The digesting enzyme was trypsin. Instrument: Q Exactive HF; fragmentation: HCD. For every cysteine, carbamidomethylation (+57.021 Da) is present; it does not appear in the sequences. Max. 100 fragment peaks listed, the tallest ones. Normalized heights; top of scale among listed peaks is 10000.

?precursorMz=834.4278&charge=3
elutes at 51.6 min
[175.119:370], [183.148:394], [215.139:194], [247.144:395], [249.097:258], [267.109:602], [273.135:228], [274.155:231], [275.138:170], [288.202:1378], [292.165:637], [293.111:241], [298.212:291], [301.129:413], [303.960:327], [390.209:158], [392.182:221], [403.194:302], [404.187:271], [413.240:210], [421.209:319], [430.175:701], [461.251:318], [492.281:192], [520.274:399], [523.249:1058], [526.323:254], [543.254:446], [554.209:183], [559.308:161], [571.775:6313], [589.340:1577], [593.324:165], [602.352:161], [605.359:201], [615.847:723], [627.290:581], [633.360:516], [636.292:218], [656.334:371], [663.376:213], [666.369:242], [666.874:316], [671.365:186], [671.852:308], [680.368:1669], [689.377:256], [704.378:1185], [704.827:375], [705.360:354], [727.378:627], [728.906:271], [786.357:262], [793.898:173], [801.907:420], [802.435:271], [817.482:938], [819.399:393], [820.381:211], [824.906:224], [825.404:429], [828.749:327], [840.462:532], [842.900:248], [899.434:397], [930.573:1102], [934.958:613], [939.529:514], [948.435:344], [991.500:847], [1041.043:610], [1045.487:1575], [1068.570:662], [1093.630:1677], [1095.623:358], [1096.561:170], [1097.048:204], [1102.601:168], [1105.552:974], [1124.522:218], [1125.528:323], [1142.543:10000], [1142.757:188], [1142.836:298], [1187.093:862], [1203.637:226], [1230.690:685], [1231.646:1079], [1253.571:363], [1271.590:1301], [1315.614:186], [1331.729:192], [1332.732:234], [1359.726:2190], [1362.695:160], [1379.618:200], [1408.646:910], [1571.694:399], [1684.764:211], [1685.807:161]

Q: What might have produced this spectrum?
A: KYEVLALLYHEPPEDDKASQR
Match probability: 0.99

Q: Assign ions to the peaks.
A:
y10+: 1142.543
y10++: 571.775
b11+: 1359.726
b9+: 1093.630
b11++: 680.368
y5+: 589.340
y9+: 1045.487
y11+: 1271.590
y6+: 704.378
b8+: 930.573
y9++: 523.249
y19++: 1105.552
b7+: 817.482
y12+: 1408.646
y20++: 1187.093
y17++: 991.500
b10++: 615.847
int(YHE): 430.175
b10+: 1230.690
b2+: 292.165
y16++: 934.958
y18++: 1041.043
int(HE): 267.109
y11-H2O++: 627.290
b5+: 633.360
int(LYHE): 543.254
int(YH): 301.129
b4+: 520.274
y13+: 1571.694
y15++: 899.434
y7+: 819.399
y12++: 704.827
y1+: 175.119
y11-H2O+: 1253.571
y8+: 948.435
prec-NH3+++: 828.749
y10-NH3+: 1125.528
b3+: 421.209
y4+: 461.251
b11-NH3++: 671.852
b3-H2O+: 403.194
int(LAL): 298.212
b12++: 728.906
b3-NH3+: 404.187
y13++: 786.357
int(HE-H2O): 249.097
y14++: 842.900
int(YE): 293.111
a11+ iso1: 1332.732
b2-H2O+: 274.155
int(YH-CO): 273.135
int(YEV): 392.182
y10-H2O+: 1124.522
y11++: 636.292
int(EVLA): 413.240
y19-NH3++: 1097.048
a4+: 492.281
a11+: 1331.729
b11-H2O++: 671.365
int(PPEDD): 554.209
y19-H2O++: 1096.561
b2-NH3+: 275.138
y3+: 390.209

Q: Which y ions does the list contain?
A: y1, y3, y4, y5, y6, y7, y8, y9, y10, y11, y12, y13, y14, y15, y16, y17, y18, y19 and y20.